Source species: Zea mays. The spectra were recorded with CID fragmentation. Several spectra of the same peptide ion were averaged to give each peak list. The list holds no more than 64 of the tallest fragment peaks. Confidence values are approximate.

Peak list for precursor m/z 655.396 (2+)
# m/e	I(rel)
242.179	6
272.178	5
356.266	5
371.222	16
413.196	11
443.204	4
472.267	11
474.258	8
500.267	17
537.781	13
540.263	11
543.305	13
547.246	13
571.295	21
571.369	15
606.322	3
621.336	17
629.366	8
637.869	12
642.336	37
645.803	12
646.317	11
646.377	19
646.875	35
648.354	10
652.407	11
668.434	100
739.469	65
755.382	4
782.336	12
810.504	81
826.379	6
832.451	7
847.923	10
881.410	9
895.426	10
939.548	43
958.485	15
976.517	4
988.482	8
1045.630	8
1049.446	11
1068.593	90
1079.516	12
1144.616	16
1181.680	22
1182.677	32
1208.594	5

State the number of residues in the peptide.
It contains 12 residues.

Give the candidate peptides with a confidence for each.
- KLEEAAPGLILR | 0.99

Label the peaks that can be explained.
b2	242.18
b3	371.22
int LEEA	443.20
a4	472.27
b4	500.27
a5	543.31
b5	571.30
b6	642.34
prec-H2O 2+	646.38
prec-NH3 2+	646.88
y6	668.43
y7	739.47
y8	810.50
y9	939.55
y10	1068.59
y11	1181.68
y11 isotope	1182.68

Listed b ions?
b2, b3, b4, b5 and b6.

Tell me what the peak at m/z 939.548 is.
The annotation at m/z 939.548 is y9, which stands for the last 9 residues (EAAPGLILR), charge 1+.